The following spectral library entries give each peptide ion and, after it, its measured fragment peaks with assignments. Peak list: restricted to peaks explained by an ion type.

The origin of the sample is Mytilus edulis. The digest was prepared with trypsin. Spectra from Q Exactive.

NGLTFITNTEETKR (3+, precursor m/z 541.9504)
mz[978.479] = 9999 <y8>
mz[120.080] = 5503 <imm F>
mz[877.429] = 4093 <y7>
mz[763.392] = 3769 <y6>
mz[175.118] = 3734 <y1>
mz[662.347] = 2883 <y5>
mz[1091.571] = 2767 <y9>
mz[172.070] = 2645 <b2>
mz[285.154] = 2155 <b3>
mz[489.742] = 2112 <y8^2>
mz[533.299] = 2004 <y4>
mz[961.456] = 1657 <y8-17>
mz[546.283] = 1582 <y9^2>
mz[404.258] = 1440 <y3>
mz[268.128] = 748 <b3-17>
mz[960.463] = 740 <y8-18>
mz[439.219] = 730 <y7^2>
Estimated probability: 0.99

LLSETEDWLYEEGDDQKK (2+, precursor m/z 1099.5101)
mz[1111.486] = 9999 <y9>
mz[1224.571] = 7289 <y10>
mz[948.430] = 5688 <y8>
mz[1410.633] = 5351 <y11>
mz[819.381] = 4768 <y7>
mz[1525.697] = 3991 <y12>
mz[518.291] = 2301 <y4>
mz[690.336] = 2204 <y6>
mz[403.265] = 2124 <y3>
mz[227.174] = 2074 <b2>
mz[199.180] = 2002 <a2>
mz[1755.750] = 1817 <y14>
mz[1654.734] = 1684 <y13>
mz[930.409] = 1550 <y8-18>
mz[318.127] = 1137 <internal SET>
mz[386.234] = 1050 <y3-17>
Estimated probability: 0.99

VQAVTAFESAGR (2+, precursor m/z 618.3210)
mz[1008.504] = 9999 <y10>
mz[838.400] = 8429 <y8>
mz[228.133] = 6783 <b2>
mz[299.170] = 5546 <b3>
mz[120.080] = 4495 <imm F>
mz[937.469] = 3965 <y9>
mz[173.127] = 3960 <internal VT-28>
mz[737.354] = 3529 <y7>
mz[102.055] = 3032 <imm E>
mz[211.106] = 2386 <b2-17>
mz[666.318] = 2357 <y6>
mz[201.123] = 1689 <internal VT>
mz[175.118] = 1596 <y1>
mz[390.208] = 1582 <y4>
mz[101.071] = 1165 <imm Q>
mz[141.065] = 1061 <internal SA-18>
mz[519.248] = 957 <y5>
mz[159.075] = 932 <internal SA>
mz[1119.526] = 836 <y11-17>
mz[282.143] = 737 <b3-17>
mz[183.111] = 655 <internal VT-18>
mz[200.138] = 634 <a2>
Estimated probability: 0.99